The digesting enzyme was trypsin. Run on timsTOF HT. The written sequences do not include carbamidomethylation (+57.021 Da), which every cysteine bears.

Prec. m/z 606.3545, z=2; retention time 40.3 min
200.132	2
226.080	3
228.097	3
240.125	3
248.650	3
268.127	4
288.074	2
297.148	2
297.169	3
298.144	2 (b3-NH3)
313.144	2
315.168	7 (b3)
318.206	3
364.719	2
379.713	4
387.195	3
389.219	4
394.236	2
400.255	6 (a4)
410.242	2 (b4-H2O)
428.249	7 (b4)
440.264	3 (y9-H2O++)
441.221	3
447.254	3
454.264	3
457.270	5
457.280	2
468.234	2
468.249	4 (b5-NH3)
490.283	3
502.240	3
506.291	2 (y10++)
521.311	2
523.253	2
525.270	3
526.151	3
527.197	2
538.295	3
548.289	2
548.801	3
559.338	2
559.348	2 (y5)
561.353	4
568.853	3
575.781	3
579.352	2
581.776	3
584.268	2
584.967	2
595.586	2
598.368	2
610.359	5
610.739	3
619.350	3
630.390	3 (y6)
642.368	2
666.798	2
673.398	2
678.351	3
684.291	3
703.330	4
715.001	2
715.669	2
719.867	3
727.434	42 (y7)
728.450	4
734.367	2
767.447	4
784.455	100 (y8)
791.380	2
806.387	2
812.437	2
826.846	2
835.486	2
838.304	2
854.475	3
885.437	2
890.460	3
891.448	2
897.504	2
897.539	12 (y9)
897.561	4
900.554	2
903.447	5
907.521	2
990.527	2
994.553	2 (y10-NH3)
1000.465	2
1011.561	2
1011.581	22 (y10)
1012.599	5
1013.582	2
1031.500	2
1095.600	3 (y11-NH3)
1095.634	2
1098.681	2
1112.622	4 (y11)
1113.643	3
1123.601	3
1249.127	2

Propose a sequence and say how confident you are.
VTNIGPALEGIK (prob. 0.99)

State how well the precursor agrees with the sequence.
Theoretical m/z 606.3533; mass error +1.9 ppm.

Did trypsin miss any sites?
Zero missed sites.

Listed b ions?
b3 and b4.